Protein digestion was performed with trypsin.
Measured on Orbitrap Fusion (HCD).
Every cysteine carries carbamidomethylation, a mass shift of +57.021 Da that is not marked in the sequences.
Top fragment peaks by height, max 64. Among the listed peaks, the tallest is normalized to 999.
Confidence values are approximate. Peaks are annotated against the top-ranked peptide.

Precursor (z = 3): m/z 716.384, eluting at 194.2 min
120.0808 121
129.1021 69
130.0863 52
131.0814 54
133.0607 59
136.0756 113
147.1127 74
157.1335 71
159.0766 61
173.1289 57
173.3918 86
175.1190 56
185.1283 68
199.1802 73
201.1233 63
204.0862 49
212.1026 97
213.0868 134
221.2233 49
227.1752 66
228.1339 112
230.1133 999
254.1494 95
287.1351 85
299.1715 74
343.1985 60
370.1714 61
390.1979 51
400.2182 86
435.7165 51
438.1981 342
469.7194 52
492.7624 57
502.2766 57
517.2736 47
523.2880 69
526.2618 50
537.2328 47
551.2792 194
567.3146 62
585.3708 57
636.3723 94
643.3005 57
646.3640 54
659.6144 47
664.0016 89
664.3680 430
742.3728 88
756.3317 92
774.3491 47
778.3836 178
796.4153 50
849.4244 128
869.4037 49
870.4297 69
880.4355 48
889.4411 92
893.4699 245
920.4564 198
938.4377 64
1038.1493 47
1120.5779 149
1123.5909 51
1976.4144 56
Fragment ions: 133.0607 = y1 | 230.1133 = y2 | 343.1985 = y3 | 796.4153 = y8 | 893.4699 = y9 | 159.0766 = b2 | 287.1351 = b3 | 400.2182 = b4 | 643.3005 = b7 | 742.3728 = b8 | 870.4297 = b9 | 212.1026 = y2-H2O | 213.0868 = y2-NH3 | 131.0814 = a2 | 299.1715 = internal-QLG | 438.1981 = internal-PPAGD | 551.2792 = internal-PPAGDI | 567.3146 = internal-PAGDIL
Candidate peptides:
  SAQLGDAVQLASLPPAGDILPN [0.99]
Formula: C94H155N25O32
Calculated mass: 2146.1270 Da
Explained intensity: 43%
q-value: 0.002